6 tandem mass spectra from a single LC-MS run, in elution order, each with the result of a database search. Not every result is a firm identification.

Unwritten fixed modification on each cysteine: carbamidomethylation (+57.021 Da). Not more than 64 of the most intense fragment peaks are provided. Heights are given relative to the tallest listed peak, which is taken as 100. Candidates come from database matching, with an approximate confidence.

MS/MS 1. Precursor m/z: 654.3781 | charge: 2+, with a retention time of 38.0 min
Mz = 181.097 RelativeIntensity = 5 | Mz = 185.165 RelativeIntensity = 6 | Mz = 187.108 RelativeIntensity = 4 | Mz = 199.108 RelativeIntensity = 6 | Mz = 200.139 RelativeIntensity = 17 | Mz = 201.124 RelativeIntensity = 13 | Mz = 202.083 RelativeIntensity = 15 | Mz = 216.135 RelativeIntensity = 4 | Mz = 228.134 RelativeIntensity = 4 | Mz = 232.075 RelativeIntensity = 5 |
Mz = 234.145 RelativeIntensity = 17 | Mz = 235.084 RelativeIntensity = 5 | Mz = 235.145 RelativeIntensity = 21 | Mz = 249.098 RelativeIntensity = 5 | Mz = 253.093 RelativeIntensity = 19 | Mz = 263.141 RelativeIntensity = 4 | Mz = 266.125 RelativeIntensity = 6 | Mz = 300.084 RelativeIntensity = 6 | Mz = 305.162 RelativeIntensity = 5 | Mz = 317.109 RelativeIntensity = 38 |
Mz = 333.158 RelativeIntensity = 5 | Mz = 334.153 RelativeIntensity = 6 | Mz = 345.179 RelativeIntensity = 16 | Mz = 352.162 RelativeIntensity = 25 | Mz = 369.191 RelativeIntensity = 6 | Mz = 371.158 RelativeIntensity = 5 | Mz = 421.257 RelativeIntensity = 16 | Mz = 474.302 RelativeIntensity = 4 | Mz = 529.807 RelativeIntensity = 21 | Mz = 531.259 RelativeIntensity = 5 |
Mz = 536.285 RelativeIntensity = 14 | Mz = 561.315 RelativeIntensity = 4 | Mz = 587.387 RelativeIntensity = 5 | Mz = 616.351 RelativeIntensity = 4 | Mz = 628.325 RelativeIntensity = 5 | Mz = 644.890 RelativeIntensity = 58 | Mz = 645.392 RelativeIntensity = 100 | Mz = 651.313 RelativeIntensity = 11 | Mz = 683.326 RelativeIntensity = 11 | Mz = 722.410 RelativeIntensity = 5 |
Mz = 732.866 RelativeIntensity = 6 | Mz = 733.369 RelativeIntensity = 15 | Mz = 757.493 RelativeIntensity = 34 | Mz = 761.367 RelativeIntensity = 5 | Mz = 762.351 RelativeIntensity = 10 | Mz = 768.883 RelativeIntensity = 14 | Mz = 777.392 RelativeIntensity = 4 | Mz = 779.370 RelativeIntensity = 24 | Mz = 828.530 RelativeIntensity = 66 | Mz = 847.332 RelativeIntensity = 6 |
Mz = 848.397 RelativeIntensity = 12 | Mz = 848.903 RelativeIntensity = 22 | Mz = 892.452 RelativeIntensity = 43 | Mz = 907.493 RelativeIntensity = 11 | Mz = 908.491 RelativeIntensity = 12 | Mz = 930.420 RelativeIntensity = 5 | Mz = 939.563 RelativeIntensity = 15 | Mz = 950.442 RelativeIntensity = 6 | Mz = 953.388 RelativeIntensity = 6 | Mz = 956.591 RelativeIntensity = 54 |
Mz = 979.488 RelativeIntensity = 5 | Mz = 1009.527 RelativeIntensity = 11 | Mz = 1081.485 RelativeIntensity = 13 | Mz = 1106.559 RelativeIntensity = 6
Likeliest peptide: VDHQAGLLSLVR
Confidence: highly likely
Lower-ranked matches: none
Calculated monoisotopic mass: 1306.7357 Da
Bond coverage: 5 of 11
Peak assignments: a2 187.108; b3-H2O 334.153; b3 352.162; y4 474.302; y5 587.387; y7 757.493; y8 828.530; y9-NH3 939.563; y9 956.591

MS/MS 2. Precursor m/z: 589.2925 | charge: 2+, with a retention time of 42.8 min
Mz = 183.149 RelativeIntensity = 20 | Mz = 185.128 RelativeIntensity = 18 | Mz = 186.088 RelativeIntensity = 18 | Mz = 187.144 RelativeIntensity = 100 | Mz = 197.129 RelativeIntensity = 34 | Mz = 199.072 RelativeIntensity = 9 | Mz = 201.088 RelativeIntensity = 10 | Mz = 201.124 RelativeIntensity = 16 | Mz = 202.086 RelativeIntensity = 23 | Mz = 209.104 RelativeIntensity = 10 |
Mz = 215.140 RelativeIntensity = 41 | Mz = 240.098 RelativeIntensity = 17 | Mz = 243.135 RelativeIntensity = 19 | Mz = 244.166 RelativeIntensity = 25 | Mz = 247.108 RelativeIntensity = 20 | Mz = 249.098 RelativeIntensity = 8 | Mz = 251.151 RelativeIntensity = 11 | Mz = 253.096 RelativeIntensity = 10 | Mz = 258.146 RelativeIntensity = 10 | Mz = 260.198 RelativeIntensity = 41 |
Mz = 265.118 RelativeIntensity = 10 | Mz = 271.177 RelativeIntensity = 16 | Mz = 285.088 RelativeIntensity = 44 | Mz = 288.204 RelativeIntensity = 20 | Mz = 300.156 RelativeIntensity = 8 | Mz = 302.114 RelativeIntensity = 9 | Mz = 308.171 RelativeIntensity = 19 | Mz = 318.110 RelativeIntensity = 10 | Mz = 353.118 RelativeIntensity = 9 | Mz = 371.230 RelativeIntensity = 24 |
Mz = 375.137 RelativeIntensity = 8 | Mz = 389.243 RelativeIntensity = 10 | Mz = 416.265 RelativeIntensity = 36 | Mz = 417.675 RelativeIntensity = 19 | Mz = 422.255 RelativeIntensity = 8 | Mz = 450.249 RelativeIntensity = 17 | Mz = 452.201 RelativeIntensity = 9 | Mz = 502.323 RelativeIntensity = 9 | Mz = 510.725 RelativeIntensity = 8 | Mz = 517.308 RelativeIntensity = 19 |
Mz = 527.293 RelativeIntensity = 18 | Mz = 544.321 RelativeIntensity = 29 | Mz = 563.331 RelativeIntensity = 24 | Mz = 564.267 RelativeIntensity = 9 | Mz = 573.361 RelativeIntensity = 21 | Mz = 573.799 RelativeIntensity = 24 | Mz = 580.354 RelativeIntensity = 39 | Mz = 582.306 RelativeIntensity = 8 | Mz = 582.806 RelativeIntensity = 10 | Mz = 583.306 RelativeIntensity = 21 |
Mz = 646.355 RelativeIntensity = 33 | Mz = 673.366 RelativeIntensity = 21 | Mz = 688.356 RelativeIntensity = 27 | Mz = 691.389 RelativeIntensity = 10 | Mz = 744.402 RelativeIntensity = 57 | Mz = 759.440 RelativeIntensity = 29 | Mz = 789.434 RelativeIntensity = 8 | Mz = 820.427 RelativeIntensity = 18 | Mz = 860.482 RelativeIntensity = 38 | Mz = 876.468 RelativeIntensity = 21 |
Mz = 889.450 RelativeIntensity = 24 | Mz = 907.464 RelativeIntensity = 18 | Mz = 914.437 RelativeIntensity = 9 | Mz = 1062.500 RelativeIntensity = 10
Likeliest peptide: WDSTDALELK
Confidence: highly likely
Lower-ranked matches: none
Calculated monoisotopic mass: 1176.5663 Da
Bond coverage: 6 of 9
Peak assignments: y2 260.198; b2 302.114; y3-H2O 371.230; y3 389.243; y4 502.323; y5 573.361; y7 789.434; y8 876.468

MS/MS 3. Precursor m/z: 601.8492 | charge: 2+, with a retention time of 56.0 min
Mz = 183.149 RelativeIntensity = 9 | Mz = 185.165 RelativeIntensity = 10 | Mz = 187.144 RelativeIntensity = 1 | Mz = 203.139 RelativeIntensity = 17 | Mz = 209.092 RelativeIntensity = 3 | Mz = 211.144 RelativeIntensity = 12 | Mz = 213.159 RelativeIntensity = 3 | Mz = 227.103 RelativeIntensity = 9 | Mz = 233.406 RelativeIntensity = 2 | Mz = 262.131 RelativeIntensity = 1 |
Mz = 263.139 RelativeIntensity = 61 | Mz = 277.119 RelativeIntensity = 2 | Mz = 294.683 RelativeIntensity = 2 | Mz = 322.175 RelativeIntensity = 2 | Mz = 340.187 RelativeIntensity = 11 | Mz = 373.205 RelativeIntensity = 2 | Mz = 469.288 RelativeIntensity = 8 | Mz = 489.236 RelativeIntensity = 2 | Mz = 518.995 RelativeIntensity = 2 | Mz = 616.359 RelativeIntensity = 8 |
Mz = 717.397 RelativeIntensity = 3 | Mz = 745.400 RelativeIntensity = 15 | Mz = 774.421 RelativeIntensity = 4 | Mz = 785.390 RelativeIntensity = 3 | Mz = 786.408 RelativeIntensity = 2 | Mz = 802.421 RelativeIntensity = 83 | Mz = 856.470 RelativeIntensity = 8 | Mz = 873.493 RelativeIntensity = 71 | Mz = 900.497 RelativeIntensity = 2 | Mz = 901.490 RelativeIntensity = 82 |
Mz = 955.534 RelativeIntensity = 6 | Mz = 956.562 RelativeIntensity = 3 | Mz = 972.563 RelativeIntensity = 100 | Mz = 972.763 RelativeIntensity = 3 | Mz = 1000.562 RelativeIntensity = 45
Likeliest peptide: RLQAFEGVVIA
Confidence: almost certain
Lower-ranked matches: none
Calculated monoisotopic mass: 1201.6819 Da
Bond coverage: 6 of 10
Peak assignments: internal VI-CO 185.165; y2 203.139; internal VI 213.159; internal FE 277.119; b6++ 373.205; b4 469.288; b5 616.359; b6 745.400; a7 774.421; b7-NH3 785.390; b7 802.421; a8 873.493; b8 901.490; a9 972.563; b9 1000.562

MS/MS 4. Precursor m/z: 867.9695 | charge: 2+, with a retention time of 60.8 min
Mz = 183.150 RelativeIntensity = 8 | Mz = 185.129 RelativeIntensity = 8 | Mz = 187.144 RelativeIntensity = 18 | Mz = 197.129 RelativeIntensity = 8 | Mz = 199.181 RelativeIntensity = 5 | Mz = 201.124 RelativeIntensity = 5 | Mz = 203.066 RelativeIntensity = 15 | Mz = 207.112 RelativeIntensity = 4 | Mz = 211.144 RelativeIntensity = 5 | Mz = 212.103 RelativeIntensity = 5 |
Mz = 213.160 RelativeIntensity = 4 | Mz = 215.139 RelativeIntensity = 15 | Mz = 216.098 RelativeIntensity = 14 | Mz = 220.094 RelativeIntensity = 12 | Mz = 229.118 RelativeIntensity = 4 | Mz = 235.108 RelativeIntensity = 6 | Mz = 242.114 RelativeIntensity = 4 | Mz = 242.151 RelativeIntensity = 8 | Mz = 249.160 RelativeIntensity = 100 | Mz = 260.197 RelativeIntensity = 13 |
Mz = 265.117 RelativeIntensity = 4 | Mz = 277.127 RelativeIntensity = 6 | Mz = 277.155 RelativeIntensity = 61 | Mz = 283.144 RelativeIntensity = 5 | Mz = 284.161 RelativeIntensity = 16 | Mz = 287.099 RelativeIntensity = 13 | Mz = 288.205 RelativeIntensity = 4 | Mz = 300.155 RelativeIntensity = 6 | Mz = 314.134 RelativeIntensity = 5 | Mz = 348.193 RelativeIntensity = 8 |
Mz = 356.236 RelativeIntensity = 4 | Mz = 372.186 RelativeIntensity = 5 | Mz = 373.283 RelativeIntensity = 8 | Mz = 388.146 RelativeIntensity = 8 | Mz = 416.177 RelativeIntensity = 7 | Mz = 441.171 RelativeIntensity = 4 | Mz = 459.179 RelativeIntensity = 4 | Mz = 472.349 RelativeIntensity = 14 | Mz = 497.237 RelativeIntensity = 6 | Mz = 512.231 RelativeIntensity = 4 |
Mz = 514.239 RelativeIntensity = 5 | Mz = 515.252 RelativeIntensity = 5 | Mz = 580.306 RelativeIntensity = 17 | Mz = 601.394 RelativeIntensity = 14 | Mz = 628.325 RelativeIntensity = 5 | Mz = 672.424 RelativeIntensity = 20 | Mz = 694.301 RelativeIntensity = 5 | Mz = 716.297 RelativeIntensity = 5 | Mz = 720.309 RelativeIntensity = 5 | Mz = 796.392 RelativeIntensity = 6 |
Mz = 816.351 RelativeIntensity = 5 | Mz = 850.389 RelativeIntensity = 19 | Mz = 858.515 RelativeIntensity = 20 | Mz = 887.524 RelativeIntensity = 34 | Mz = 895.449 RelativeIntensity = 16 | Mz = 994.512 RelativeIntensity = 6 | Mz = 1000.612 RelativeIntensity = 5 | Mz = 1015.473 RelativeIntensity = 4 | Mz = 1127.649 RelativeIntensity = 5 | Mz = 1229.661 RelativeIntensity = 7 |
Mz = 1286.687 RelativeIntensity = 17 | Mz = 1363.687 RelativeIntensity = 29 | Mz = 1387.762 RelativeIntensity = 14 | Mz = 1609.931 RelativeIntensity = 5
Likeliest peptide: YLATGGGDISQAEVLLK
Confidence: almost certain
Lower-ranked matches: none
Calculated monoisotopic mass: 1733.9200 Da
Bond coverage: 11 of 16
Peak assignments: internal LA 185.129; internal IS 201.124; internal VL 213.160; internal SQ 216.098; internal DI 229.118; a2 249.160; y2 260.197; b2 277.155; internal GGGD 287.099; internal AEV 300.155; b3 348.193; y3 373.283; internal SQAE 416.177; y4 472.349; y5 601.394; y6 672.424; y8 887.524; y9 1000.612; y12 1229.661; y13 1286.687; y14 1387.762

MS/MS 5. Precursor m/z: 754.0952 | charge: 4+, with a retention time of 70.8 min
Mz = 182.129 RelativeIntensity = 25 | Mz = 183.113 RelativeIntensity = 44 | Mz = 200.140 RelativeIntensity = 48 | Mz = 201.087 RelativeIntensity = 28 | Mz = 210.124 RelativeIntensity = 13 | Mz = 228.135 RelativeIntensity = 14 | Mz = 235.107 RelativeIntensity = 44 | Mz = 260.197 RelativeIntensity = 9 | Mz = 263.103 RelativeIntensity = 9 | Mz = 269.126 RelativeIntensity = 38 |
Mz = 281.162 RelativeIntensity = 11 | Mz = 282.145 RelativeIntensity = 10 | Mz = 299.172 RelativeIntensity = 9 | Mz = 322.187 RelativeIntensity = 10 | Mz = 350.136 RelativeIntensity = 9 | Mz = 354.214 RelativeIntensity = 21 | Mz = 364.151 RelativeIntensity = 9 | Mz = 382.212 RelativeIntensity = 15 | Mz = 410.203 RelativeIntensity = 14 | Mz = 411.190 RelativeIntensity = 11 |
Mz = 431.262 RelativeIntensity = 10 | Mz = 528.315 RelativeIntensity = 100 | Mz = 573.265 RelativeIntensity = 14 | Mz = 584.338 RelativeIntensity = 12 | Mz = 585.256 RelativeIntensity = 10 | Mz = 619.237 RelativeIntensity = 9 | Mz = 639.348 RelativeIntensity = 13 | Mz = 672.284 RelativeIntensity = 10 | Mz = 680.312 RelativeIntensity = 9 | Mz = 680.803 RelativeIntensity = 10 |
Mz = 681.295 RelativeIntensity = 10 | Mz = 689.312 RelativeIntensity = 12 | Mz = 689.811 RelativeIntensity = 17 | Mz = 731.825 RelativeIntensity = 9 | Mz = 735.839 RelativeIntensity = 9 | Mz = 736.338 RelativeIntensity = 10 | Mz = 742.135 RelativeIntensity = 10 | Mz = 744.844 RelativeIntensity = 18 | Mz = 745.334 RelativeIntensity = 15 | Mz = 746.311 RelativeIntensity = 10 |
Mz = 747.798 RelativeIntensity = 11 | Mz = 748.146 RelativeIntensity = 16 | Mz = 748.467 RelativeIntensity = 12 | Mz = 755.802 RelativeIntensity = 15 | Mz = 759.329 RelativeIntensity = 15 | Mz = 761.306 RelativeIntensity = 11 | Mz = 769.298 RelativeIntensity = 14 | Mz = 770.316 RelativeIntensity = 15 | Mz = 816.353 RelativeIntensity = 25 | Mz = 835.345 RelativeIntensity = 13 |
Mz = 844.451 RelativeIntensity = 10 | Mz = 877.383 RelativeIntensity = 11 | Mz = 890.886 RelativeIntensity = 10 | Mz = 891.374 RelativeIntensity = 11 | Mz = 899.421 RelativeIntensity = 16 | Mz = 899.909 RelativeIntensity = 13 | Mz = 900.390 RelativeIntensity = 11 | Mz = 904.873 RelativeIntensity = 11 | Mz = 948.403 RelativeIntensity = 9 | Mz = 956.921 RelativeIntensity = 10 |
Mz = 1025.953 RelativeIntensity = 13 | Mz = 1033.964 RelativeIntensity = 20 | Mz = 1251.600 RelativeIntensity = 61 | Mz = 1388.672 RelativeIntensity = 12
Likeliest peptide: QVAEYADGIGPDYHMLIEETSQPGNIK plus a calcium ion in place of two protons (+37.947 Da), site not determined
Confidence: about even
Lower-ranked matches: none
Peak assignments: a2 200.140; b2-H2O 210.124; b2 228.135; y2 260.197; internal PGN 269.126; b3-H2O 281.162; b3-NH3 282.145; b3 299.172; internal YAD 350.136; internal AEY 364.151; internal PGNI 382.212; b4-H2O 410.203; b4-NH3 411.190; y4 431.262; y5 528.315; b5-H2O 573.265; y6-NH3 639.348; b7-H2O 759.329; b14-NH3++ 769.298; b8-H2O 816.353; y8 844.451; y16++ 956.921; y18++ 1033.964

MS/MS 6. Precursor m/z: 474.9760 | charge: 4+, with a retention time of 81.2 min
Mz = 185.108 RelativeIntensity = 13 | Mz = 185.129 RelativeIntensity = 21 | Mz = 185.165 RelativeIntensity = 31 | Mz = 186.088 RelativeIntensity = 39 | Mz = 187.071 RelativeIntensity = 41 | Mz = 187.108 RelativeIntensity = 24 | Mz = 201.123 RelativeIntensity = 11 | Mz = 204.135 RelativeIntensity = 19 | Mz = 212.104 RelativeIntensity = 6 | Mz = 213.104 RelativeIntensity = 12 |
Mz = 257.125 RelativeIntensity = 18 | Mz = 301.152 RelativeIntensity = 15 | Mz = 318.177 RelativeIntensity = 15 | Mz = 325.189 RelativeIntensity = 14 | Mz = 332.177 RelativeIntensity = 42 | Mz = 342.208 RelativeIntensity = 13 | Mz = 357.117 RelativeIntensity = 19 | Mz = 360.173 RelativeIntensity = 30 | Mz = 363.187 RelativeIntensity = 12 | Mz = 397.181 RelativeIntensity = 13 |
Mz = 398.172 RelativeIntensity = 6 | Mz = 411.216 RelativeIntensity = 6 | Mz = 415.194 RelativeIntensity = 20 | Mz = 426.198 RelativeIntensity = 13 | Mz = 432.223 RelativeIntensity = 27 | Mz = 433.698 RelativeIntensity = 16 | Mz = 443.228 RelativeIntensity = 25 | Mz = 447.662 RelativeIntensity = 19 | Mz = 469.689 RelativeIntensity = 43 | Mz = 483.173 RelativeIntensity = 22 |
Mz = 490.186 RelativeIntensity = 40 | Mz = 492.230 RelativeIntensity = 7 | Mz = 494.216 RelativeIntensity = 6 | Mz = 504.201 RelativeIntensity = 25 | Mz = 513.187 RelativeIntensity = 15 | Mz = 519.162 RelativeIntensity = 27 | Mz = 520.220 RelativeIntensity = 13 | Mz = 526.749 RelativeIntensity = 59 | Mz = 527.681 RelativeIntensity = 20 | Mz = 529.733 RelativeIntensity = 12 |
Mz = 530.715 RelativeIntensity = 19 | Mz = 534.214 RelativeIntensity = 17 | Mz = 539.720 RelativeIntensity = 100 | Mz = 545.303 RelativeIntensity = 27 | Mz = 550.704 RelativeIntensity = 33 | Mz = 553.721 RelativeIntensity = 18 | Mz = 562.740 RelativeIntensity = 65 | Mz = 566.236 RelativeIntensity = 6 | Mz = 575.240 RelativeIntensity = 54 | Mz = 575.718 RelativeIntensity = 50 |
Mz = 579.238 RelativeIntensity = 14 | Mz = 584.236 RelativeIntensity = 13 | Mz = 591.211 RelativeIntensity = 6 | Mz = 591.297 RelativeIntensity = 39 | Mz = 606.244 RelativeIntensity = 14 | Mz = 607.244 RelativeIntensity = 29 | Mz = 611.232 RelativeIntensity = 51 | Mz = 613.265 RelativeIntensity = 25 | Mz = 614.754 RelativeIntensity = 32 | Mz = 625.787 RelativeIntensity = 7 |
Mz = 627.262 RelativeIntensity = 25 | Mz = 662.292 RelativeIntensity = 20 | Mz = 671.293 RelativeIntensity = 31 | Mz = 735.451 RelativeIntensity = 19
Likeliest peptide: SVANAIIAACDEVLNNGK with a calcium ion in place of two protons (+37.947 Da); the site is not settled
Confidence: highly likely
Lower-ranked matches: none
Peak assignments: b2 187.108; y2 204.135; y3-NH3 301.152; y3 318.177; y4-NH3 415.194; b5-NH3 426.198; y4 432.223; b5 443.228; y5 545.303; y10++ 579.238; y11-NH3++ 606.244; y11++ 614.754; y12-H2O++ 662.292; y12++ 671.293

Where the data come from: Experimental condition: organism: Escherichia coli prey with Bdellovibrio bacteriovorus predator; strain: B. bacteriovorus HD100 Δbd0875 on E. coli S17-1; material: empty bdelloplasts enriched by Percoll gradient; genotype: predator deletion of bd0875 (MIDAS adhesin). The sample was digested using trypsin. The mass spectrometer used was Q Exactive, with HCD as the fragmentation method.